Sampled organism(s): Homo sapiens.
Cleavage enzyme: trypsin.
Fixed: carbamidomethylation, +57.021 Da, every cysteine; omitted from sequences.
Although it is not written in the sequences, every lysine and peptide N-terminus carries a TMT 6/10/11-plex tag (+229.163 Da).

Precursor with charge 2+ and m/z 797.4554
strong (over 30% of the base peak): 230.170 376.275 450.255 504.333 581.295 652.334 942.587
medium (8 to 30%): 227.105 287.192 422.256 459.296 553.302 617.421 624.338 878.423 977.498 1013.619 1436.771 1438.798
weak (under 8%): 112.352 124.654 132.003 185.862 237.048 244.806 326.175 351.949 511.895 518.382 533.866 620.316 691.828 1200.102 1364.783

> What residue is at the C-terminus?
The residue is lysine (K).

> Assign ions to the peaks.
376.275 = y1; 504.333 = y2; 617.421 = y3; 942.587 = y6; 1013.619 = y7; 287.192 = b1; 450.255 = b2; 581.295 = b3; 652.334 = b4; 878.423 = b6; 977.498 = b7; 422.256 = a2; 553.302 = a3; 624.338 = a4; 227.105 = int. PE; 230.170 = intact tag

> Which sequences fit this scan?
GYMAPEVLQK
Confidence: 0.99

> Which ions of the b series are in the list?
b1, b2, b3, b4, b6 and b7.

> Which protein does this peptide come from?
Beta-adrenergic receptor kinase 1 (GRK2, P25098), residues 355 to 364 (shared; other genes: 1).

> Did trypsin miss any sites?
No missed sites.

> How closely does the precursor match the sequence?
Theory gives m/z 797.4574; the error is then -2.5 ppm.